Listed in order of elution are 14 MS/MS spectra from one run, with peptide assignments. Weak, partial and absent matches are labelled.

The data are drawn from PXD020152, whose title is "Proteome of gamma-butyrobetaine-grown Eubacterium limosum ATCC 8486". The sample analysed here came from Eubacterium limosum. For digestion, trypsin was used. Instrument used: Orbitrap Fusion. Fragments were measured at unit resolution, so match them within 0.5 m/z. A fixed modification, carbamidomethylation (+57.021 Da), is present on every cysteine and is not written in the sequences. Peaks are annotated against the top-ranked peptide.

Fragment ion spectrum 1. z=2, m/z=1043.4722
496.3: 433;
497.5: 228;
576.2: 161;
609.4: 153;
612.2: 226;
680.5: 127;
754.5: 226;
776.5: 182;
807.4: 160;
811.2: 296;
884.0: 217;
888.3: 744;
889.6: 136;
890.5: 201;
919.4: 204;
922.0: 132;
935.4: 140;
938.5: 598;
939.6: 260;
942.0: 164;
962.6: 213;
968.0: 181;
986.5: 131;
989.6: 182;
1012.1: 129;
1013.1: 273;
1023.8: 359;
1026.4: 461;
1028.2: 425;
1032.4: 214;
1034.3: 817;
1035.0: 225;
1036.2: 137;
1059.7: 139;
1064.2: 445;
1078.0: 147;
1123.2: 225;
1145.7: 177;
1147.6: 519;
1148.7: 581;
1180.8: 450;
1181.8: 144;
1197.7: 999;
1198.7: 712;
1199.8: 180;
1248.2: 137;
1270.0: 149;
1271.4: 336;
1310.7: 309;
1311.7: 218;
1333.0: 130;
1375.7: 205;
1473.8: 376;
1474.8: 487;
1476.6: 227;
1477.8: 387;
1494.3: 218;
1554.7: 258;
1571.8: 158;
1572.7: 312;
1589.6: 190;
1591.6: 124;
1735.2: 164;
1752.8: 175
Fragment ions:
496.3 → y4
609.4 → y5
612.2 → b5
807.4 → y7-NH3
811.2 → y13^2
888.3 → b7
938.5 → y8
939.6 → y8 isotope
1034.3 → prec-H2O^2
1147.6 → b9
1197.7 → y10
1198.7 → y10 isotope
1310.7 → y11
1311.7 → y11 isotope
1375.7 → b11
1473.8 → y12
1476.6 → b12
1571.8 → b13-H2O
1572.7 → b13-NH3
1589.6 → b13
1752.8 → b14
Rank 1: DADYFYICVNNTIYGTR isolated at M+1 - almost certain
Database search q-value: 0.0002 | Taxon: Eubacterium limosum

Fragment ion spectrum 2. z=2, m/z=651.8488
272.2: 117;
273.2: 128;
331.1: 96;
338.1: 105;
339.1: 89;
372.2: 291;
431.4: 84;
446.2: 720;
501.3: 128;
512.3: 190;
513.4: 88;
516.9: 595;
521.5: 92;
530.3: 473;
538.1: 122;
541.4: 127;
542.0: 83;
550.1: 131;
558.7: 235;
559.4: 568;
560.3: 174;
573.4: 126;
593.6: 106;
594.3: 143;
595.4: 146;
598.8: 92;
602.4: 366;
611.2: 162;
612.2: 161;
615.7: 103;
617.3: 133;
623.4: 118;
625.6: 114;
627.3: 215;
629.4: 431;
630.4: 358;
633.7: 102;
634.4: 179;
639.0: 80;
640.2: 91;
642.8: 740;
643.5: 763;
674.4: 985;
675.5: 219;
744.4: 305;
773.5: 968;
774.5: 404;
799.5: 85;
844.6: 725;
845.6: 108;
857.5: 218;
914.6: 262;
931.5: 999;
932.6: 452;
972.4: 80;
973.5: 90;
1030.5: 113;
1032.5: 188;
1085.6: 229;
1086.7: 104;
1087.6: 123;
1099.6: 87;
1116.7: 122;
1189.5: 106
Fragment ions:
331.1 → y3
372.2 → b4
431.4 → a5
446.2 → y4
512.3 → b6-H2O
513.4 → b6-H2O isotope
530.3 → b6
541.4 → y5-H2O
559.4 → y5
560.3 → y5 isotope
602.4 → y12^2
629.4 → b7
642.8 → prec-H2O^2
674.4 → y6
675.5 → y6 isotope
744.4 → b8
773.5 → y7
774.5 → y7 isotope
844.6 → y8
845.6 → y8 isotope
857.5 → b9
931.5 → y9
932.6 → y9 isotope
972.4 → b10
1085.6 → b11
1086.7 → b11 isotope
1099.6 → y11-NH3
1116.7 → y11
Rank 1: VSGQSAVDIN[+0.9840]LAK - almost certain
Mass error: +0.3 ppm | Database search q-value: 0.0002 | Taxon: Eubacterium limosum

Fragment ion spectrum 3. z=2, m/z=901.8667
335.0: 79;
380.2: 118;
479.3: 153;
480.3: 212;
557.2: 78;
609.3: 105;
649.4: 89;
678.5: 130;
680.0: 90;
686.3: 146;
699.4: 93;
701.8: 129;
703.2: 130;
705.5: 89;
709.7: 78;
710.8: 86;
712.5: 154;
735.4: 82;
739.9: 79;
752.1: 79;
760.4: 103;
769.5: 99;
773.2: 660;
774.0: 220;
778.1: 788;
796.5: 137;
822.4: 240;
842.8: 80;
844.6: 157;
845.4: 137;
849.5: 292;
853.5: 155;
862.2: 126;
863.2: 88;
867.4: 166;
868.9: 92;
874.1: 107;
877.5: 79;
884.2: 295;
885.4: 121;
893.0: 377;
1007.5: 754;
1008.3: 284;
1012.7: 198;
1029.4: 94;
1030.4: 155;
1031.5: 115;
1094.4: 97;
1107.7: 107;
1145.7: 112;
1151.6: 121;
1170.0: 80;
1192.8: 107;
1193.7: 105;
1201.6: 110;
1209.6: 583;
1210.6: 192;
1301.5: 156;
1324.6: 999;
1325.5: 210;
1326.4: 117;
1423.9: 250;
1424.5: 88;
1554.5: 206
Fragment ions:
380.2 → b3
479.3 → b4
557.2 → y4
686.3 → y5
712.5 → y12^2
773.2 → y6
774.0 → y6 isotope
778.1 → y13^2
796.5 → b7
844.6 → y7
893.0 → prec-H2O^2
1007.5 → y8
1008.3 → y8 isotope
1030.4 → b9
1031.5 → b9 isotope
1094.4 → y9
1209.6 → y10
1210.6 → y10 isotope
1324.6 → y11
1325.5 → y11 isotope
1423.9 → y12
1554.5 → y13
Rank 1: TFMVDN[+0.9840]SYASECYSK - almost certain
Mass error: +0.7 ppm | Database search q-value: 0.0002

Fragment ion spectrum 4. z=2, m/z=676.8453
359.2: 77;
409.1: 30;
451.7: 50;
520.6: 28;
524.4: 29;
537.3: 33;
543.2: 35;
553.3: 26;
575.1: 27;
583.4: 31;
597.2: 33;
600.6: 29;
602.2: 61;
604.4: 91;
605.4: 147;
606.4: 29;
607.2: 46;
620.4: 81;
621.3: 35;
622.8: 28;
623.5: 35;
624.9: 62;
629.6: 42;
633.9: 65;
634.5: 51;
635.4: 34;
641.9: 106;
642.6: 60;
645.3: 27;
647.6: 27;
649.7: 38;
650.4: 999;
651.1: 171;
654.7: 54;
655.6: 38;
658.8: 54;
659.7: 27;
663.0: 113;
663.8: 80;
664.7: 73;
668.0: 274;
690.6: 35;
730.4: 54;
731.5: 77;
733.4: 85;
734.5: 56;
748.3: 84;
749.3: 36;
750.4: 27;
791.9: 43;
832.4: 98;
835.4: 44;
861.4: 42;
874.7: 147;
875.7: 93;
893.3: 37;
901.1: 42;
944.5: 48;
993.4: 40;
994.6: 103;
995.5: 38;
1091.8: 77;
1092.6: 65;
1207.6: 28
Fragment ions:
524.4 → y9^2
605.4 → y5
606.4 → y5 isotope
620.4 → b6
621.3 → b6 isotope
668.0 → prec-H2O^2
730.4 → b7-H2O
731.5 → b7-NH3
733.4 → y6
748.3 → b7
749.3 → b7 isotope
832.4 → y7
944.5 → b9
Rank 1: GFTSQVQPVFN[+0.9840]K - about even

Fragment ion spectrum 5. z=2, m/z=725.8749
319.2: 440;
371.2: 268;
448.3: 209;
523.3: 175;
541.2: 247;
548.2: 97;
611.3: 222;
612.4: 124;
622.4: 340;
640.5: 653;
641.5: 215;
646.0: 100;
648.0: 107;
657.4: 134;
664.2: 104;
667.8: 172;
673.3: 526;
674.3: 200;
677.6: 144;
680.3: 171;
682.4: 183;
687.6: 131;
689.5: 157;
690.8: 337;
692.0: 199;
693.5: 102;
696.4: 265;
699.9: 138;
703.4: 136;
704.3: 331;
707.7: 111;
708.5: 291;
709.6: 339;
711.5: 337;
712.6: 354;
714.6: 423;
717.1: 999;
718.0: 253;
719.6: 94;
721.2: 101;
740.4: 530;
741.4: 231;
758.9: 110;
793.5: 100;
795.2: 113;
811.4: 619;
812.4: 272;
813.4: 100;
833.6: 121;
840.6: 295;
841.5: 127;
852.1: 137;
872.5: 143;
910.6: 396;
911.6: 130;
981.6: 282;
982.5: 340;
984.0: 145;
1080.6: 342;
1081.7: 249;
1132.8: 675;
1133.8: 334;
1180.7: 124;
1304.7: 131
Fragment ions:
319.2 → y3
371.2 → b4
448.3 → y4
611.3 → y5
640.5 → b7
641.5 → b7 isotope
682.4 → y13^2
693.5 → b8-H2O
711.5 → b8
717.1 → prec-H2O^2
740.4 → y6
741.4 → y6 isotope
811.4 → y7
812.4 → y7 isotope
840.6 → b9
841.5 → b9 isotope
910.6 → y8
911.6 → y8 isotope
981.6 → y9
1080.6 → y10
1081.7 → y10 isotope
1132.8 → b11
1133.8 → b11 isotope
1304.7 → b13
Rank 1: SALVVAVAEYEN[+0.9840]GK - highly likely
Mass error: +0.1 ppm | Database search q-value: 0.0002

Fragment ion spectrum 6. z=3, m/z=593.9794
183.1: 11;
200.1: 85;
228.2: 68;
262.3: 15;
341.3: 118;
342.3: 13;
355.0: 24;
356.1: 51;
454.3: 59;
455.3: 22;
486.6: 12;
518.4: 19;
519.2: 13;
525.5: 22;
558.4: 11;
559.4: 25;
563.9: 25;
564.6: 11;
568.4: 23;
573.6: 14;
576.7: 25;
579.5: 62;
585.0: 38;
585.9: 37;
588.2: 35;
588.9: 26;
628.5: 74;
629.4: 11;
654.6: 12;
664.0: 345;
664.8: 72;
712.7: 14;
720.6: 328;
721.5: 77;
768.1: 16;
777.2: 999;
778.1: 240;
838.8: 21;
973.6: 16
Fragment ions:
200.1 → a2
228.2 → b2
341.3 → b3
454.3 → b4
455.3 → b4 isotope
525.5 → b5
588.2 → prec-H2O^3
664.0 → y12^2
720.6 → y13^2
777.2 → y14^2
Rank 1: NILIAEN[+0.9840]GSVLEVDHR - more likely than not

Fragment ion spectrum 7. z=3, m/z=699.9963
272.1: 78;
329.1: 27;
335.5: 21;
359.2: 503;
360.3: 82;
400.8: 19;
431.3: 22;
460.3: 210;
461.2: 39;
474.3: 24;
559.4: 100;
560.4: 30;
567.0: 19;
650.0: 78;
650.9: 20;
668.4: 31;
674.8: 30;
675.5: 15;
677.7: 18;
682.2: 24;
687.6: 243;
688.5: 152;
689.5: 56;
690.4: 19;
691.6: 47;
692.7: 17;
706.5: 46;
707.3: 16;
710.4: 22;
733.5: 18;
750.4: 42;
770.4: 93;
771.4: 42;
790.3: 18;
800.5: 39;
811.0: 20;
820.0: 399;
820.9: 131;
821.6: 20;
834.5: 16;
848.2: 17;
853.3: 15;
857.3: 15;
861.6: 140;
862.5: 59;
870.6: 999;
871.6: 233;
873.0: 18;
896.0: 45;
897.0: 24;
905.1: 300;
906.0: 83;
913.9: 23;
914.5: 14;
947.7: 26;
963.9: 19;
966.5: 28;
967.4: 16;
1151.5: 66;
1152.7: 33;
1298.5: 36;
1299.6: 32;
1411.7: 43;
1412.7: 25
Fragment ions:
272.1 → y2
359.2 → y3
360.3 → y3 isotope
431.3 → b4
460.3 → y4
461.2 → y4 isotope
474.3 → y8^2
559.4 → y5
560.4 → y5 isotope
650.0 → b12^2
674.8 → y12^2
706.5 → b13^2
750.4 → b7
770.4 → b14^2
800.5 → y7
820.0 → b15^2
861.6 → b16-H2O^2
870.6 → b16^2
905.1 → b17-H2O^2
947.7 → y8
966.5 → b9
967.4 → b9 isotope
1151.5 → b11
1152.7 → b11 isotope
1298.5 → b12
1299.6 → b12 isotope
1411.7 → b13
1412.7 → b13 isotope
Rank 1: TAEEN[+0.9840]GFSEGQFIQVTSPR - highly likely
Mass error: +0.9 ppm | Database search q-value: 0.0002

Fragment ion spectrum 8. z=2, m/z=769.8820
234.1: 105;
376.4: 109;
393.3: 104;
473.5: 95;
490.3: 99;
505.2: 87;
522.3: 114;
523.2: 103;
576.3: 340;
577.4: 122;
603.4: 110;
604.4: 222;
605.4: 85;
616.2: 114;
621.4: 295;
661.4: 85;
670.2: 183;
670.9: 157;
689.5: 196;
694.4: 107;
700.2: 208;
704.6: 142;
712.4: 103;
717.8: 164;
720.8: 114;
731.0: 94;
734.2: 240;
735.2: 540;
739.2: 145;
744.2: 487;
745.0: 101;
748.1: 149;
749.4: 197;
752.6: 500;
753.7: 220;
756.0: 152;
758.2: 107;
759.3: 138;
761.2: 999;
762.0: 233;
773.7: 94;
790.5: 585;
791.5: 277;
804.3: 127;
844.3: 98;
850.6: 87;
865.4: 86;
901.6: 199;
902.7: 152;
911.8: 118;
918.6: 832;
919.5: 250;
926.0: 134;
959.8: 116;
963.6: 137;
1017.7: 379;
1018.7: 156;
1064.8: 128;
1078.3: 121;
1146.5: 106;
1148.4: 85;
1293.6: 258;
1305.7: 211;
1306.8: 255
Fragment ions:
234.1 → y2
393.3 → b3
505.2 → b4-NH3
522.3 → b4
576.3 → y5
577.4 → y5 isotope
603.4 → b5-H2O
604.4 → b5-NH3
605.4 → b5-NH3 isotope
621.4 → b5
689.5 → y6
704.6 → y12^2
749.4 → b6
761.2 → prec-H2O^2
790.5 → y7
791.5 → y7 isotope
850.6 → b7
901.6 → y8-NH3
918.6 → y8
919.5 → y8 isotope
963.6 → b8
1017.7 → y9
1018.7 → y9 isotope
1293.6 → y11
1305.7 → b11
Rank 1: MNFEVQTLN[+0.9840]NISK - more likely than not; alternatively MNFEVQTLNN[+0.9840]ISK - less likely

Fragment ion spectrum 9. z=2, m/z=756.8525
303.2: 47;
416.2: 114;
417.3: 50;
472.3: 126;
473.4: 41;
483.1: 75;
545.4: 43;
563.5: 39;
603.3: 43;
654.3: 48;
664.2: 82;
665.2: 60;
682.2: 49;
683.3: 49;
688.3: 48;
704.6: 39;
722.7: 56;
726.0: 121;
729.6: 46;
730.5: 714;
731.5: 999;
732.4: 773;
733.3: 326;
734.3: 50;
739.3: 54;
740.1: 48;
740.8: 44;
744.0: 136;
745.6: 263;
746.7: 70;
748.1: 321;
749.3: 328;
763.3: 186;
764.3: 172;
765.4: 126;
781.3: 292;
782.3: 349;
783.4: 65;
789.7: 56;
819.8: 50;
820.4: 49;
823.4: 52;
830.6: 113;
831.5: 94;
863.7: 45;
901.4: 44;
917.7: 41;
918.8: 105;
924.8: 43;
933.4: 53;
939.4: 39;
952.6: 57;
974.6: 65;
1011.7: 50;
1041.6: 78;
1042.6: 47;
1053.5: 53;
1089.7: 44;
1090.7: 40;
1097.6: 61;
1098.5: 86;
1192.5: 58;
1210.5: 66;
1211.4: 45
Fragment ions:
303.2 → y2
416.2 → y3
563.5 → y4
654.3 → a6
664.2 → b6-H2O
682.2 → b6
731.5 → y6
763.3 → b7-H2O
781.3 → b7
830.6 → y7
917.7 → y8
974.6 → y9
1089.7 → y10
Rank 1: DCFDGSVPAFIQR isolated at M+1 - almost certain
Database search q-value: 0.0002

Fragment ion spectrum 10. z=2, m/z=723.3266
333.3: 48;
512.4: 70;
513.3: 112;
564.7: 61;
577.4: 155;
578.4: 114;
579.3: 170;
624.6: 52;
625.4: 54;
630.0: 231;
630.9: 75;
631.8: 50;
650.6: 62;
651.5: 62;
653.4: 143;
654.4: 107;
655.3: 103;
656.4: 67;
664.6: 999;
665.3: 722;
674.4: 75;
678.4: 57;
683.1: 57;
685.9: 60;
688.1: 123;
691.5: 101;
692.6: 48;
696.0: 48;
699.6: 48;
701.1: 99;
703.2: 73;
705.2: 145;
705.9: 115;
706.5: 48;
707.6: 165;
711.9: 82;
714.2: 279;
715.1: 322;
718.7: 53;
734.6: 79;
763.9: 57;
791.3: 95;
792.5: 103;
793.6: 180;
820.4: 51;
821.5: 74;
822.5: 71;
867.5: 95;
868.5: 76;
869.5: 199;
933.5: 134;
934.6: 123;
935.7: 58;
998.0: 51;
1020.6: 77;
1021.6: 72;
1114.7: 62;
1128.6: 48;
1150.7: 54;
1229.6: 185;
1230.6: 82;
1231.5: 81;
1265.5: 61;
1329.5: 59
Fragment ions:
513.3 → y4
579.3 → b6
714.2 → prec-H2O^2
792.5 → a8
820.4 → b8
867.5 → y7
933.5 → b9
1020.6 → b10
Rank 1: TSGADFQILSEN[+0.9840]Y - less likely; alternatively TSGADFQ[+0.9840]ILSENY - less likely

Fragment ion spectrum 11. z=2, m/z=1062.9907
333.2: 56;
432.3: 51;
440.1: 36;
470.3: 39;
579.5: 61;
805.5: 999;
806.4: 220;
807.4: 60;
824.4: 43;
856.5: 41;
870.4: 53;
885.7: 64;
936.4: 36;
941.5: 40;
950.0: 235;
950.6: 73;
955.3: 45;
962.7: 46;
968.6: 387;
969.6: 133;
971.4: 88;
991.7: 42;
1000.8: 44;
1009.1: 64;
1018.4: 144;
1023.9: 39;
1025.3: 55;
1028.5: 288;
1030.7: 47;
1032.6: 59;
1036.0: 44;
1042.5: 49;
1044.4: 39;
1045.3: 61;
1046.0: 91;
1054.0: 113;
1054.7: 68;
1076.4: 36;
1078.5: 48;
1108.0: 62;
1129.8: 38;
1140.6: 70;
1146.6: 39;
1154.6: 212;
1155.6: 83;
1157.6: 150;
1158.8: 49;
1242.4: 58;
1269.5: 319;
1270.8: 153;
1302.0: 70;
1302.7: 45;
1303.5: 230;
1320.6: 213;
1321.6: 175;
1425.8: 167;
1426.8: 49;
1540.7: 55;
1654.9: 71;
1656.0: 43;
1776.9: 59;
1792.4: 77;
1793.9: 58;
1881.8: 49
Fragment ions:
333.2 → y3
432.3 → y4
470.3 → b4
805.5 → y7
806.4 → y7 isotope
856.5 → b8
950.0 → y16^2
968.6 → y8
969.6 → y8 isotope
971.4 → b9
1054.0 → prec-H2O^2
1140.6 → b10-NH3
1154.6 → y9
1155.6 → y9 isotope
1157.6 → b10
1269.5 → y10
1302.7 → b11-H2O
1303.5 → b11-NH3
1320.6 → b11
1321.6 → b11 isotope
1425.8 → y12
1426.8 → y12 isotope
1540.7 → y13
1881.8 → y16-NH3
Rank 1: LIENN[+0.9840]DGVDWYPEFVGEK - more likely than not; alternatively LIEN[+0.9840]NDGVDWYPEFVGEK - less likely
Taxon: Eubacterium limosum

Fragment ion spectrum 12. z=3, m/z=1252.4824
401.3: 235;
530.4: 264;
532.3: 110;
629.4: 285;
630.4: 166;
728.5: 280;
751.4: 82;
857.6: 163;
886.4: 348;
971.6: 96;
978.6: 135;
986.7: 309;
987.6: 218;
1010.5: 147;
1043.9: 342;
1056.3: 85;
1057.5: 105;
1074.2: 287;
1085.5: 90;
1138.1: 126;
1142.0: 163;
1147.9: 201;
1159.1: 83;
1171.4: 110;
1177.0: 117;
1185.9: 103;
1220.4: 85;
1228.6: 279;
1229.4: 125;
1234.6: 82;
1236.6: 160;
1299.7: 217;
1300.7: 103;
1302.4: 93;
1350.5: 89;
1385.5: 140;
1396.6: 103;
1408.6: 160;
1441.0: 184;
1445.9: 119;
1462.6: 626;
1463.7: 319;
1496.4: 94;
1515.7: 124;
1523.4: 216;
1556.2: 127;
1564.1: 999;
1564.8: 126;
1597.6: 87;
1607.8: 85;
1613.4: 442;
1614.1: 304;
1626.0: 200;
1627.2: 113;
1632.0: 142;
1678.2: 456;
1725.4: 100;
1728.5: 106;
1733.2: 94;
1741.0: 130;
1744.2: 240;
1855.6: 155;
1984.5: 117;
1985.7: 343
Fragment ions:
401.3 → y3
530.4 → y4
629.4 → y5
728.5 → y6
857.6 → y7
986.7 → y8
987.6 → y8 isotope
1085.5 → y9
1138.1 → y18-H2O^2
1171.4 → b10
1228.6 → y19^2
1350.5 → y21^2
1385.5 → b22^2
1523.4 → y24^2
1564.1 → b25^2
1607.8 → y13
1613.4 → b26^2
1678.2 → b27^2
1985.7 → b16
Rank 1: VFGMEM[+15.9949]DDDDQ[+0.9840]YYDDEYYDDEVEEVVEEPR - less likely; alternatively VFGM[+15.9949]EMDDDDQ[+0.9840]YYDDEYYDDEVEEVVEEPR - less likely; alternatively VFGM[+15.9949]EMDDDDQYYDDEYYDDEVEEVVEEPR isolated at M+1 - less likely

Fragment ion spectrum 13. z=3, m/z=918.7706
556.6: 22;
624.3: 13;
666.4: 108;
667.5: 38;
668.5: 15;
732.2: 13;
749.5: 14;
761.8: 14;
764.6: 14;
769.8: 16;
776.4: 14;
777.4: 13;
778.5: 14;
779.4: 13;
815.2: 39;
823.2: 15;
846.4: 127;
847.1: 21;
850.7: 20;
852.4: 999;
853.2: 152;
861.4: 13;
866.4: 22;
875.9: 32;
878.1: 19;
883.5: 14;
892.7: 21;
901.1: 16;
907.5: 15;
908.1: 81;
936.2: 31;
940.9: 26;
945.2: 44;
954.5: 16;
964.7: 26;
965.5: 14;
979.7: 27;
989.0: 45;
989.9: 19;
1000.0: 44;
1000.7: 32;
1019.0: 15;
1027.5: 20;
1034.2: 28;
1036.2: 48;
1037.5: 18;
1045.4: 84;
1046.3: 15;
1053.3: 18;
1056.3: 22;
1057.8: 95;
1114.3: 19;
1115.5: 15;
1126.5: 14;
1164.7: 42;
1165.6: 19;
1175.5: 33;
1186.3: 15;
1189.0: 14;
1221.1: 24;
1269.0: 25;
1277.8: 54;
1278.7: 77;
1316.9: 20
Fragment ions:
666.4 → y5
667.5 → y5 isotope
815.2 → y13^2
846.4 → y22-H2O^3 or y22-NH3^3
850.7 → y14^2
852.4 → y22^3
866.4 → y7
908.1 → y15^2
945.2 → b17^2
964.7 → y16^2
1000.0 → y17^2
1045.4 → b19^2
1057.8 → y18^2
1164.7 → y20^2
1277.8 → y22^2
Rank 1: LSPETLDALN[+0.9840]AFHDESFSIPYCVK - highly likely
Mass error: +0.2 ppm | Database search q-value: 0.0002 | Taxon: Eubacterium limosum

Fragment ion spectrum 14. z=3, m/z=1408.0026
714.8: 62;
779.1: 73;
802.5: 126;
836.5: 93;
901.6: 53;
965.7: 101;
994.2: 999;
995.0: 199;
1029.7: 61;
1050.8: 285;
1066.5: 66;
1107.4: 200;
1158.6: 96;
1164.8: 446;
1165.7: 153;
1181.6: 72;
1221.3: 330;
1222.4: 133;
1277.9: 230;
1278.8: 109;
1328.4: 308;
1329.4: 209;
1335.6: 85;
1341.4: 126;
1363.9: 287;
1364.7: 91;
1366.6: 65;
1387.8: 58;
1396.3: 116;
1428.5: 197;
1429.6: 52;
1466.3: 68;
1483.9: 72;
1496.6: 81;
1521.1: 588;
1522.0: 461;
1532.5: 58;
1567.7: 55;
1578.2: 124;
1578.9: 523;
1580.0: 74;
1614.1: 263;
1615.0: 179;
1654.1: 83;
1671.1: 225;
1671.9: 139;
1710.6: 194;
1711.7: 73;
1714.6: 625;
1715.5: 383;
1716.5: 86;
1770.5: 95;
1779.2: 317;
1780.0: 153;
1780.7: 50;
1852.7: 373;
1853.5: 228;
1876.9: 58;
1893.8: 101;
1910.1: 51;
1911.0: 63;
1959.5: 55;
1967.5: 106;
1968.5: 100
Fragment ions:
779.1 → y13^2
802.5 → y7
836.5 → y14^2
965.7 → y16^2
994.2 → y17^2
1029.7 → y9
1050.8 → y18^2
1066.5 → b10
1107.4 → y19^2
1158.6 → y10
1164.8 → y20^2
1181.6 → b11
1221.3 → y21^2
1277.9 → y22^2
1328.4 → y23^2
1341.4 → y36^3
1363.9 → y24^2
1428.5 → y25^2
1483.9 → y26-H2O^2
1496.6 → b14
1521.1 → y27^2
1567.7 → b15
1578.9 → y28^2
1614.1 → y29^2
1654.1 → b30^2
1671.1 → y30^2
1710.6 → b31^2
1714.6 → y31^2
1770.5 → y32-H2O^2
1779.2 → y32^2
1852.7 → y33^2
1876.9 → b18-H2O
Rank 1: SLSTEFESNADGQ[+0.9840]EATLLDLIGEEDERIENIGNVEDLR - about even; alternatively SLSTEFESNADGQEATLLDLIGEEDERIENIGNVEDLR isolated at M+1 - less likely; alternatively SLSTEFESN[+0.9840]ADGQEATLLDLIGEEDERIENIGNVEDLR - less likely
Taxon: Eubacterium limosum